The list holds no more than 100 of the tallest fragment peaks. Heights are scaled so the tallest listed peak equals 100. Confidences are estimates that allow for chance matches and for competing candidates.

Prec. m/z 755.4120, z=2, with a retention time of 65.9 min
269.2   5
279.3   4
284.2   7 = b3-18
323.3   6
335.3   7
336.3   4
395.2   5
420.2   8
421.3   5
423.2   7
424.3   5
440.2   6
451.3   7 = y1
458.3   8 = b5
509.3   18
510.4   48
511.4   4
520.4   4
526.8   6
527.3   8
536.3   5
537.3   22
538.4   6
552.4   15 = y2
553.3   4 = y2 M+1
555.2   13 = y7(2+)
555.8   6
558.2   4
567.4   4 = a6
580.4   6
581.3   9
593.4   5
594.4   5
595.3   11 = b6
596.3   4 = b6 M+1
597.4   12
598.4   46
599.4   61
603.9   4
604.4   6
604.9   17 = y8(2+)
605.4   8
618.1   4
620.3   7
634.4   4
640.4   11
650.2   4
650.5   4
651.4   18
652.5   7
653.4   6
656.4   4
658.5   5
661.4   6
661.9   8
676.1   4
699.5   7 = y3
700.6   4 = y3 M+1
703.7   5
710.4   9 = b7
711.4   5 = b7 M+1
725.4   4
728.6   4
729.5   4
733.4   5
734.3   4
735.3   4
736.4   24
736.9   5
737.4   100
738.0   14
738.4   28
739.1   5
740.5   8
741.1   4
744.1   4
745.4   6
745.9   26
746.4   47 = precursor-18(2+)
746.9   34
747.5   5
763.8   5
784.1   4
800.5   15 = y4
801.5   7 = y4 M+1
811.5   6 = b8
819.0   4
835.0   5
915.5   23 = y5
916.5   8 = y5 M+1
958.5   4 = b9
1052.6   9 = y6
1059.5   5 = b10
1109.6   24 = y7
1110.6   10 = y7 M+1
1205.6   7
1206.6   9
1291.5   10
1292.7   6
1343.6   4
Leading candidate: STLVGHDTFTK(+304.21)
Confidence: 0.99
Theoretical neutral mass: 1508.8142 Da | Bond coverage: 8 of 10 | Protein: Streptavidin (P22629)

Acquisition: Source organism: Homo sapiens. Affinity capture interactome study identifying human brain proteins that bind somatostatin. Biotinylated SST28, SST14 and a truncated control peptide (SST14Δ7–10) were used as baits on streptavidin beads with frontal lobe extracts from three non-dementia brains; eluates were iTRAQ 8-plex labelled and pooled for relative quantitation. Streptavidin bead capture with biotinylated SST baits, acidic elution, TCEP reduction, 4-vinylpyridine alkylation, trypsin digestion, iTRAQ 8-plex labelling, pooled; C18 or high pH fractionation; nanoLC C18 on Orbitrap Fusion, SPS-MS3 (CID MS2, HCD MS3). The proteins underwent trypsin digestion. Spectra were acquired by CID fragmentation; the instrument was Orbitrap Fusion ETD. MS2 resolution: low (0.5 m/z tolerance).